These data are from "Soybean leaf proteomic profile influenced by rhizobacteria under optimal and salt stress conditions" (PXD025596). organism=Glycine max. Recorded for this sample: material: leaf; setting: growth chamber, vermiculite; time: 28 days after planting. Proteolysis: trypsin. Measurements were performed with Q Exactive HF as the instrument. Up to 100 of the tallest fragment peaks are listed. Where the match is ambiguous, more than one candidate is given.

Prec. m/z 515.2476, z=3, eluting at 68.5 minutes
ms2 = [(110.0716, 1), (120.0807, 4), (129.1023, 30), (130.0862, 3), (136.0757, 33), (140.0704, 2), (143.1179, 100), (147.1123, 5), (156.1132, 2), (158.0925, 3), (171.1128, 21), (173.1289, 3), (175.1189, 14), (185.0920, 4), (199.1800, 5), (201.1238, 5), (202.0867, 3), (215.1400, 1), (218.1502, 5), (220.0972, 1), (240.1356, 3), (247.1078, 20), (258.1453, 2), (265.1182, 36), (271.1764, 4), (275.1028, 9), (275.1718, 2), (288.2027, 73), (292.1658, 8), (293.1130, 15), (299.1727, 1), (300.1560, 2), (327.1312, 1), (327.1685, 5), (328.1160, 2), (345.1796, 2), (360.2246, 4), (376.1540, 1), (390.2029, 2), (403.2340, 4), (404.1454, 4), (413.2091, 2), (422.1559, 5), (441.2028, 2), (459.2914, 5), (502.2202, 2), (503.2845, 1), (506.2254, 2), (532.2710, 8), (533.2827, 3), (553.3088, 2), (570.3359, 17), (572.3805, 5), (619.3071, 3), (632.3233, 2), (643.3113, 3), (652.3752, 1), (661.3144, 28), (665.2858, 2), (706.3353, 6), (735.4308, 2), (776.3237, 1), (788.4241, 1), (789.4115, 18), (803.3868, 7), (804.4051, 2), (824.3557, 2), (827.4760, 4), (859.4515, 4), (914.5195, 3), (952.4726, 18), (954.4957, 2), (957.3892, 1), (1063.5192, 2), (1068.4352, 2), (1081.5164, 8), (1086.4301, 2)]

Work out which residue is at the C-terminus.
R (arginine).

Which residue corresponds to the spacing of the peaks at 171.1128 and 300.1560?
With a residue mass of 129.0426, glutamate (E) matches the gap of 129.0432.

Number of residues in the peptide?
A total of 12 residues.

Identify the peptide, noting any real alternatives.
GIEYEYKEEDLR (very high, 99%)

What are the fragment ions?
| m/z | ion |
|---|---|
| 175.1189 | y1+ |
| 288.2027 | y2+ |
| 403.2340 | y3+ |
| 532.2710 | y4+ |
| 661.3144 | y5+ |
| 789.4115 | y6+ |
| 952.4726 | y7+ |
| 1081.5164 | y8+ |
| 171.1128 | b2+ |
| 300.1560 | b3+ |
| 158.0925 | y1-NH3+ |
| 271.1764 | y2-NH3+ |
| 143.1179 | a2+ |
| 240.1356 | int(KE-H2O) |
| 258.1453 | int(KE) |
| 265.1182 | int(EY-CO) |
| 275.1028 | int(EY-H2O) |
| 292.1658 | int(YK) |
| 293.1130 | int(EY) |
| 404.1454 | int(EYE-H2O) |
| 422.1559 | int(EYE) |
| 136.0757 | Imm-Y |

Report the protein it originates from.
Glutathione S-transferase (GSTU41, Q9FQE8), residues 27 to 38 (other genes whose proteins hold it: 1).

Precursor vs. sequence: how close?
m/z (calc) = 515.2473; error = +0.5 ppm.

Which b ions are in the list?
b2 and b3.

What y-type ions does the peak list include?
y1, y2, y3, y4, y5, y6, y7 and y8.